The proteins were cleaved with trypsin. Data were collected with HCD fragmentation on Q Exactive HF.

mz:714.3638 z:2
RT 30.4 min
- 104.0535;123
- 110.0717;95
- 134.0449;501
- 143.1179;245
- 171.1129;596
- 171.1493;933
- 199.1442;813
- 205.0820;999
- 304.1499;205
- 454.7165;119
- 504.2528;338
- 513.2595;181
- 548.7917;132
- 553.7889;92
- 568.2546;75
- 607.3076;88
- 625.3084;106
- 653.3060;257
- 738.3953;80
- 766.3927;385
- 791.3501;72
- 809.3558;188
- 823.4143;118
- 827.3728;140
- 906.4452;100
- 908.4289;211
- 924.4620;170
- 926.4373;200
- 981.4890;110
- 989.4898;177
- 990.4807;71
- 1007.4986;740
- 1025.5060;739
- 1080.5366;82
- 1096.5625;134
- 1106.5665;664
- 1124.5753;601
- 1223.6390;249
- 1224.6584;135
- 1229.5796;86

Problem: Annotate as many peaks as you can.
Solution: M immonium = 104.05, H immonium = 110.07, y1 = 134.04, IG-CO internal = 143.12, IG internal = 171.11, a2 = 171.15, b2 = 199.14, y2 = 205.08, y3 = 304.15, b10-H2O++ = 504.25, b10++ = 513.26, b11-H2O++ = 553.79, a6 = 625.31, b6 = 653.31, a7 = 738.40, b7 = 766.39, b8 = 823.41, b9-H2O = 906.45, b9 = 924.46, b10-H2O = 1007.50, b10 = 1025.51, y11-H2O = 1080.54, b11-H2O = 1106.57, b11 = 1124.58, b12 = 1223.64, y12 = 1229.58

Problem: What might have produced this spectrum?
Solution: VVMGEHIGTTVVAD
Reliability: 99%
Other candidates: -

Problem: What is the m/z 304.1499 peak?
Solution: Peak m/z 304.1499 -> y3: the last 3 residues (VAD), charge 1+.

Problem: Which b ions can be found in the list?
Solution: b2, b6, b7, b8, b9, b10, b11 and b12.

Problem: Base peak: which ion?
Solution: m/z 205.0820 is assigned as y2, that is, the last 2 residues (AD), charge 1+.